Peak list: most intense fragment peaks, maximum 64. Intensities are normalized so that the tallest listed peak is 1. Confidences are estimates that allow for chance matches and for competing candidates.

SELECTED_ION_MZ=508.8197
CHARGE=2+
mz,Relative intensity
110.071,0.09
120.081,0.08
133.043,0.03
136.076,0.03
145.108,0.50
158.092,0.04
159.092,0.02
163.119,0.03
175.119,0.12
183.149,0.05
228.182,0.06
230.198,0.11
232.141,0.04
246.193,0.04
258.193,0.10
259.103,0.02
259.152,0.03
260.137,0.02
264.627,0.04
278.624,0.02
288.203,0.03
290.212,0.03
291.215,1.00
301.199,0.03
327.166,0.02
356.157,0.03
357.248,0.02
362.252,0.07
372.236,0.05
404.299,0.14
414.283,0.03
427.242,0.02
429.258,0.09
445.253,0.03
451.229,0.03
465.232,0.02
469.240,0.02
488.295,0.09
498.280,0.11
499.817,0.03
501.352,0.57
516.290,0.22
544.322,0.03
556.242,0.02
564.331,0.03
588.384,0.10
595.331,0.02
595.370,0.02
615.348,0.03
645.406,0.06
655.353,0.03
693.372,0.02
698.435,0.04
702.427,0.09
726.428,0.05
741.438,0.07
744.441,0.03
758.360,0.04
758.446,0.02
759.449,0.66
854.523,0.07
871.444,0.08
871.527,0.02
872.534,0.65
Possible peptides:
  (+144.10)-IGGGSPIK(+144.10) (near certain, 99%)
Modified residues: an iTRAQ 4-plex tag on the N-terminus and an iTRAQ 4-plex tag on K8
Chemical formula: C40[13C]6H81N11[15N]2O12
Calculated mass: 1015.6270 Da
Precursor error: -2.1 ppm
Bonds covered: 7 of 7
From protein: Ferrochelatase, mitochondrial (Fech, P22315)
Peak identities:
291.215	y1
759.449	y7
501.352	y3
145.108	cleaved tag
516.290	b5
404.299	y2
498.280	b5-H2O
230.198	a1
258.193	b1
588.384	y4
702.427	y6
429.258	b4
488.295	a5
741.438	y7-H2O
645.406	y5
372.236	b3
726.428	b7
698.435	a7
499.817	parent-H2O++
259.103	int GGGS
595.331	b6-H2O

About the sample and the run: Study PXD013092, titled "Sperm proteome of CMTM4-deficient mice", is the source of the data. Sample organism: Mus musculus. The sample: material: sperm; itraq mix: Cmtm4 knockout and wild type. The peptides come from proteins digested with trypsin. The mass spectrometer was Q Exactive.